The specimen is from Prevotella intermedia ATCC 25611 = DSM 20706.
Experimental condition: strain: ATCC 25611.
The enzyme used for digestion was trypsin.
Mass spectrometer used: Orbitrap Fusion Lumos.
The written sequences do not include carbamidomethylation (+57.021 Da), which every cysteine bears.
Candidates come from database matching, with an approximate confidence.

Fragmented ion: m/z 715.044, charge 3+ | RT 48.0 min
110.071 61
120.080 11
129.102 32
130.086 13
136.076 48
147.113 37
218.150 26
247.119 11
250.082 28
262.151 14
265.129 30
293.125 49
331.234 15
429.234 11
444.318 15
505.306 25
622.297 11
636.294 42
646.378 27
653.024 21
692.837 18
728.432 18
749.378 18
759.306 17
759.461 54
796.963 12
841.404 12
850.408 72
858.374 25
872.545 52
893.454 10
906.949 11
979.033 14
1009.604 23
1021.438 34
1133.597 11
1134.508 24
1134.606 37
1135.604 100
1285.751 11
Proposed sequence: ADYNSHAVYLHLLSDILAK, probability 0.99
Mods: none | Molecular formula: C98H151N25O29 | Theoretical neutral mass: 2142.1110 Da | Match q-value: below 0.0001 | Neutral mass: 2142.110 Da | Order taken from the database: A1-D2, Y3-S5, S14-D15
Matched peaks: 110.071 -> immonium H, 129.102 -> y1-H2O, 130.086 -> y1-NH3, 136.076 -> immonium Y, 147.113 -> y1, 218.150 -> y2, 331.234 -> y3, 429.234 -> internal LLSD, 444.318 -> y4, 505.306 -> y9++, 636.294 -> b11++, 646.378 -> y6, 653.024 -> y17+++, 692.837 -> b12++, 728.432 -> y13++, 749.378 -> b13++, 759.306 -> b7, 759.461 -> y7, 796.963 -> y14++, 841.404 -> b15-H2O++, 850.408 -> b15++, 858.374 -> b8, 872.545 -> y8, 906.949 -> b16++, 979.033 -> y17++, 1009.604 -> y9, 1021.438 -> b9, 1285.751 -> y11